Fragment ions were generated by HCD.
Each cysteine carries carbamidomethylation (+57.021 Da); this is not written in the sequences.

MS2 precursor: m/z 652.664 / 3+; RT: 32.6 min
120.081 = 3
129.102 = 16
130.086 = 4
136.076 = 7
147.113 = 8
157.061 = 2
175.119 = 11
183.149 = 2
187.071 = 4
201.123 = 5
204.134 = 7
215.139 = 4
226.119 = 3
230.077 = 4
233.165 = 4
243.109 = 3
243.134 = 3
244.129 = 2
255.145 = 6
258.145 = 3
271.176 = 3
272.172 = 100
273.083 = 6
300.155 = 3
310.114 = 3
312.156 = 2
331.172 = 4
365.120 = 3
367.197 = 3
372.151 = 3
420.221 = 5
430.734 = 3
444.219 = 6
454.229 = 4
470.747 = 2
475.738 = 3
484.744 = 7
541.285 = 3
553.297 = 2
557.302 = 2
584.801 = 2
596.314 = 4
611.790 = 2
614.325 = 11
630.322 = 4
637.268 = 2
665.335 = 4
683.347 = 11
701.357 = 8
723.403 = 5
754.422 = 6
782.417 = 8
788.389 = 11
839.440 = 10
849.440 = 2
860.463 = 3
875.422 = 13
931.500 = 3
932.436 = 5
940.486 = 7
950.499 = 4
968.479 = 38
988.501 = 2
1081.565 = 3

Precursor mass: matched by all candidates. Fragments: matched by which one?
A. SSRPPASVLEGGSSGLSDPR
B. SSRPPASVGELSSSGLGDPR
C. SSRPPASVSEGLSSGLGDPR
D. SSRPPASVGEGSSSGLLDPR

B, peptide SSRPPASVGELSSSGLGDPR. How many b and y ions match? 10 for A, 20 for B, 12 for C and 12 for D.

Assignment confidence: 99%
Peak identities: 175.119 = y1 +R; 272.172 = y2 +P; 444.219 = y4 +GD; 557.302 = y5 +L; 614.325 = y6 +G; 701.357 = y7 +S; 788.389 = y8 +S; 875.422 = y9 +S; 988.501 = y10 +L; 331.172 = b3 +SSR; 596.314 = b6 +PPA; 683.347 = b7 +S; 782.417 = b8 +V; 839.440 = b9 +G; 420.221 = b9^2; 968.479 = b10 +E; 484.744 = b10^2; 1081.565 = b11 +L; 541.285 = b11^2; 584.801 = b12^2 +S; 255.145 = y2-17; 157.061 = b2-18; 665.335 = b7-18; 475.738 = b10-18^2; 754.422 = a8; 940.486 = a10; 187.071 = int. GE; 201.123 = int. LS; 215.139 = int. EL-28; 226.119 = int. SVG-18; 243.134 = int. EL; 244.129 = int. SVG; 258.145 = int. ASV; 300.155 = int. GEL